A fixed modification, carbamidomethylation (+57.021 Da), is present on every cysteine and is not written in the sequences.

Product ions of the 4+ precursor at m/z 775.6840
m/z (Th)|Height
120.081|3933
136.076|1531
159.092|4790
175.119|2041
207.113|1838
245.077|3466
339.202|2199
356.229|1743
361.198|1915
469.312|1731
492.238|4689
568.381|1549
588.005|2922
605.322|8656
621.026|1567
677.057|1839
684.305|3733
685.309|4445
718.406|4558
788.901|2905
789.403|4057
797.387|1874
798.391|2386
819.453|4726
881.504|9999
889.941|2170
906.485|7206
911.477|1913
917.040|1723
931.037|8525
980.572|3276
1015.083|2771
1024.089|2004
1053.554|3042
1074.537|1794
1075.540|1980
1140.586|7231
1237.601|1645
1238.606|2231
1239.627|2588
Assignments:
* 175.119 = y(1) +R
* 361.198 = y(2) +W
* 492.238 = y(3) +M
* 605.322 = y(4) +I
* 718.406 = y(5) +L
* 819.453 = y(6) +T
* 906.485 = y(7) +S
* 1053.554 = y(8) +F
* 1140.586 = y(9) +S
* 356.229 = b(3) +NKL
* 469.312 = b(4) +I
* 568.381 = b(5) +V
* 881.504 = b(15)^2
* 588.005 = b(15)^3
* 931.037 = b(16)^2 +V
* 621.026 = b(16)^3
* 980.572 = b(17)^2 +V
* 1024.089 = b(18)^2 +S
* 339.202 = b(3)-17
* 1015.083 = b(18)-18^2
* 120.081 = imm F
* 136.076 = imm Y
* 159.092 = imm W
Proposed peptides:
1. NKLIVKVYEVRSFGQVVSFSTLIMWR, 99%
PTMs: none
Molecular formula: C145H231N37O36S
Mass error: -1.1 ppm
Intensity explained: 68%
Cleavages seen: 14 of 25
Species: Homo sapiens
Neutral mass: 3098.707 Da

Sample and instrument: In terms of species, the sample is from Homo sapiens. Protease: trypsin. Fragmentation technique: HCD.